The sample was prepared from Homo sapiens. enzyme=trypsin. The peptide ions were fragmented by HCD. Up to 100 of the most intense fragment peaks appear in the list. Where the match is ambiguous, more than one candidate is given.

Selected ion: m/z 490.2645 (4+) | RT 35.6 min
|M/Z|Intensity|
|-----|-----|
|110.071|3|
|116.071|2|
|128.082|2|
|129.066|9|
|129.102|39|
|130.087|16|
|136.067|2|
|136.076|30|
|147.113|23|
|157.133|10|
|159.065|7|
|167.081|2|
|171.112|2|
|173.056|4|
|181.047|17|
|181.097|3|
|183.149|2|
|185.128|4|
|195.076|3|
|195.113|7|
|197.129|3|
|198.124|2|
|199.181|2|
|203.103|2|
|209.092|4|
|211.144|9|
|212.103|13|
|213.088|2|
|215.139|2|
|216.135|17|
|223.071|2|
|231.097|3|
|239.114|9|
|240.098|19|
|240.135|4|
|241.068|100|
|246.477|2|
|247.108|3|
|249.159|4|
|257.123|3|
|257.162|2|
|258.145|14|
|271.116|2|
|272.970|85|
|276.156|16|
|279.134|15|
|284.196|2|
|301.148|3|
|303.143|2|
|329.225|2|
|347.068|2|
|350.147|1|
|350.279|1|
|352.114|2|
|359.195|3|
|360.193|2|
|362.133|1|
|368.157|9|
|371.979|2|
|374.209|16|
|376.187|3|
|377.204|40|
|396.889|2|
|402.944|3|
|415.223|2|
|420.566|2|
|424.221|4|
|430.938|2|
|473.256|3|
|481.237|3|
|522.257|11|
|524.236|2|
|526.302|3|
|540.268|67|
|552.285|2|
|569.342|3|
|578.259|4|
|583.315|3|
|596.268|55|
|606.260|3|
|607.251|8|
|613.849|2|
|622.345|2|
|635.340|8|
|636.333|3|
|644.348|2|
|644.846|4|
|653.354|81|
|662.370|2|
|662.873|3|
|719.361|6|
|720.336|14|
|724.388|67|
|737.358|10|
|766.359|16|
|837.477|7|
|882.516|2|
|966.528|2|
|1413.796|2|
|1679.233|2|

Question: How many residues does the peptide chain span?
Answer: It has 16 residues.

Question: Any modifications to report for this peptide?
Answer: None.

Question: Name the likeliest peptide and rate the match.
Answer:
1) QQETHLKQQLALYTEK | 0.99

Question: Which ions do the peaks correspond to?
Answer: 147.113 = y(1) | 276.156 = y(2) | 377.204 = y(3) | 540.268 = y(4) | 653.354 = y(5) | 724.388 = y(6) | 837.477 = y(7) | 257.123 = b(2) | 737.358 = b(6) | 129.102 = y(1)-18 | 130.087 = y(1)-17 | 258.145 = y(2)-18 | 359.195 = y(3)-18 | 522.257 = y(4)-18 | 635.340 = y(5)-18 | 239.114 = b(2)-18 | 240.098 = b(2)-17 | 368.157 = b(3)-18 | 606.260 = b(5)-18 | 607.251 = b(5)-17 | 720.336 = b(6)-17 | 424.221 = b(7)-18^2 | 552.285 = b(9)-18^2 | 644.348 = b(11)-18^2 | 157.133 = internal LA-28 | 185.128 = internal LA | 203.103 = internal ET-28 | 213.088 = internal ET-18 | 231.097 = internal ET | 257.162 = internal KQ | 110.071 = H immonium | 136.076 = Y immonium

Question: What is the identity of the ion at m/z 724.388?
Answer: The ion at m/z 724.388 is y(6), corresponding to the last 6 residues (ALYTEK), charge 1+.

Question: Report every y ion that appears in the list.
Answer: y1, y2, y3, y4, y5, y6 and y7.